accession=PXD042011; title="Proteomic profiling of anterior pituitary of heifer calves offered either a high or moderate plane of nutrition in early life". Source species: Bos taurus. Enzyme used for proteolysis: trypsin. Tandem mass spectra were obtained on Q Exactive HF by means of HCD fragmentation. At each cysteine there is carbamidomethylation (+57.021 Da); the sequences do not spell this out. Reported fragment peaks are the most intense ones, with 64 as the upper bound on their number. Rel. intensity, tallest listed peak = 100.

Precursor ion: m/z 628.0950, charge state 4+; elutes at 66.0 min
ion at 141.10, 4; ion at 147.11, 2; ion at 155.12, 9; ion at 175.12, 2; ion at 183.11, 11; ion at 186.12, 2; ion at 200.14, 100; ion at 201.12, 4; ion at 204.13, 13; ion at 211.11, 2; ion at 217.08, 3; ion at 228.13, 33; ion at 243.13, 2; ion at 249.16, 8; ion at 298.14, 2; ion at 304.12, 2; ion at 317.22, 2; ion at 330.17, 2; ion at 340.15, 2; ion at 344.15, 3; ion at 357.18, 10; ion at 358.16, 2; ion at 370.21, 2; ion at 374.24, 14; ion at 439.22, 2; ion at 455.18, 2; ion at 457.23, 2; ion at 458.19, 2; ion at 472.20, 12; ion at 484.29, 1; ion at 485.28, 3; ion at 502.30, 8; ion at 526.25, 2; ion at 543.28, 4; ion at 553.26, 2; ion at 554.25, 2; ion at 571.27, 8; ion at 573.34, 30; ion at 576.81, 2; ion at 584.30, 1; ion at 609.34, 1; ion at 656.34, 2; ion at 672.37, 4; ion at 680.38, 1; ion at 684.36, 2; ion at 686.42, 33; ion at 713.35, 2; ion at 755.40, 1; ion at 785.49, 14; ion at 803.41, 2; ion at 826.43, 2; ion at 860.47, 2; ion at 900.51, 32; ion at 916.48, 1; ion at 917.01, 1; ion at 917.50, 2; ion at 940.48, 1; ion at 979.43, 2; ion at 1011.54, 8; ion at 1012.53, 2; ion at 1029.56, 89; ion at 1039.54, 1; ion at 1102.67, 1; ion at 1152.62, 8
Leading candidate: YISELAITARPHQIIMPSAIER
Est. probability: 90%
Mods: none
Monoisotopic mass: 2508.3523 Da
Mass error: -0.5 ppm
Cleavages seen: 7 of 21
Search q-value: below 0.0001
Precursor neutral mass: 2508.351 Da
Labelled peaks:
y1 175.12
a2 249.16
internal ISE 330.17
y6 672.37
y7 803.41
y15 2+ 860.47
y8 916.48
y16 2+ 917.01
b18 2+ 1011.54
Apparently also in the isolation window: NIEDVIAQGIGK, charge 2, m/z 628.85; its peaks: y1 147.11, y2 204.13, b2 228.13, y3 317.22, b3 357.18, y4 374.24, b4 472.20, y5 502.30, b5 571.27, y6 573.34, b6 684.36, y7 686.42, y8 785.49, y9 900.51, b9 940.48, y10 1029.56